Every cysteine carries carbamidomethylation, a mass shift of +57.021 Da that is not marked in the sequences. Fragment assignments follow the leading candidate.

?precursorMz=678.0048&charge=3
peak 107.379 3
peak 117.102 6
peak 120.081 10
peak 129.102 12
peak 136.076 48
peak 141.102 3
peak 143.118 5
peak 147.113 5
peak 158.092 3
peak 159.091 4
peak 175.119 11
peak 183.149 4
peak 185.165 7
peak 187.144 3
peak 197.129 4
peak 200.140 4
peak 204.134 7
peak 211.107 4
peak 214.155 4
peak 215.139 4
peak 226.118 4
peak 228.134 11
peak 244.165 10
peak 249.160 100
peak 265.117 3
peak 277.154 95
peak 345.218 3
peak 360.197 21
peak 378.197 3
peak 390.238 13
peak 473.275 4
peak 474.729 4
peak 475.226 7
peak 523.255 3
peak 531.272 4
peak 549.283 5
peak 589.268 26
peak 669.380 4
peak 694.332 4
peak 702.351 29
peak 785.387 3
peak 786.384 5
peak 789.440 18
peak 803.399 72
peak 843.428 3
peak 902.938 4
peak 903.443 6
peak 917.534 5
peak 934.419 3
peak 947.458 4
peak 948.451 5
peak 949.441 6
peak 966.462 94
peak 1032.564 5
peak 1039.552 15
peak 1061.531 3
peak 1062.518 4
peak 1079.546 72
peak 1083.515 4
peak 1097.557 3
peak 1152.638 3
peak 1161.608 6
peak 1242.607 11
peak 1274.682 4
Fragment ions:
175.119: y1 +R
789.440: y6
917.534: y7 +K
1032.564: y8 +D
1161.608: y9 +E
1274.682: y10 +L
902.938: y15^2
228.134: b2 +VQ
158.092: y1-17
211.107: b2-17
200.140: a2
120.081: imm(F)
159.091: imm(W)
903.443: y15^2 isotope
Peptide candidates:
* VQACNNALEDKPAFLWR [fairly high]
Modified residues: only the fixed ones
Molecular formula: C90H138N26O26S
Theoretical neutral mass: 2030.9996 Da
Mass error: -3.5 ppm
Matched intensity: 11%
Bond coverage: 7 of 16
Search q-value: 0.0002
Source protein: N-acetyllactosaminide beta-1,6-N-acetylglucosaminyl-transferase (LOC100063291, A0A9L0R1I6)
Protein positions: 374-390
Protein's organism: Equus caballus
Residues the ladder does not order: V1-Q2, A3-A7, P12-W16
Apparently also in the isolation window: IYLYTLNDNAR, 2+, precursor 678.35. Ions: b2 277.154, y3 360.197, b3 390.238, y4 475.226, y5 589.268, y6 702.351, y7 803.399, y8 966.462, y9 1079.546, y10 1242.607

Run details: Organism of origin: Equus caballus. The proteins underwent trypsin digestion. Acquisition details: instrument Q Exactive HF, fragmentation HCD.